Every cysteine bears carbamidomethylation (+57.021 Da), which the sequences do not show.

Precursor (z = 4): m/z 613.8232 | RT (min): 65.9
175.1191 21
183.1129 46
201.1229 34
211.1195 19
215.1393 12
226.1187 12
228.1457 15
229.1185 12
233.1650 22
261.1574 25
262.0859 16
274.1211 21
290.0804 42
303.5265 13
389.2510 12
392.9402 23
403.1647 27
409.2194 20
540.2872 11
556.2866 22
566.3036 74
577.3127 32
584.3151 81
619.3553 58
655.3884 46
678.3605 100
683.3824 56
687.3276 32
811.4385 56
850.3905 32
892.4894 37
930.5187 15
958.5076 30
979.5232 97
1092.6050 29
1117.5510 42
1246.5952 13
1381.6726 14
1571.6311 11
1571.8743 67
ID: ARPGTTVQFLCELSTITGMKGGK (confidence 99%)
Modified residues: only the fixed ones | Molecular formula: C105H178N30O33S2 | Error: +0.9 ppm | Explained intensity: 69% | Cleavages seen: 13 of 22 | Stretches of unproven order: A1-R2, P3-T6, C11-E12, T15-I16, G18-M19, G21-K23
Fragment assignments: 183.11 (internal TV-H2O) | 201.12 (internal TV) | 211.12 (b2-NH3) | 215.14 (internal TI) | 228.15 (b2) | 261.16 (y3) | 262.09 (internal CE-CO) | 274.12 (internal LC) | 290.08 (internal CE) | 389.25 (y4) | 403.16 (internal LCE) | 566.30 (b6-H2O) | 577.31 (y6) | 584.32 (b6) | 655.39 (a7) | 678.36 (y7) | 683.38 (b7) | 811.44 (b8) | 892.49 (y9) | 930.52 (a9) | 958.51 (b9) | 979.52 (y10) | 1092.61 (y11) | 1381.67 (y13)
Another precursor seems to contribute: LDPNKGPMIDKEGPIYMFFSR, 4+, precursor 614.56. Ions: 175.12 (y1) | 229.12 (b2) | 409.22 (y3) | 556.29 (y4) | 687.33 (y5) | 850.39 (y6) | 1117.55 (y9) | 1246.60 (y10)

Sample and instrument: In terms of species, the sample is from Schistosoma mansoni. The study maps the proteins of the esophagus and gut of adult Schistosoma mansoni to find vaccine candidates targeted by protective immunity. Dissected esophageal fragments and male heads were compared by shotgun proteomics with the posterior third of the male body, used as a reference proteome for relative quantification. The sample: material: esophageal fragment; time: adult, 45 days after mouse infection. Proteolysis: trypsin.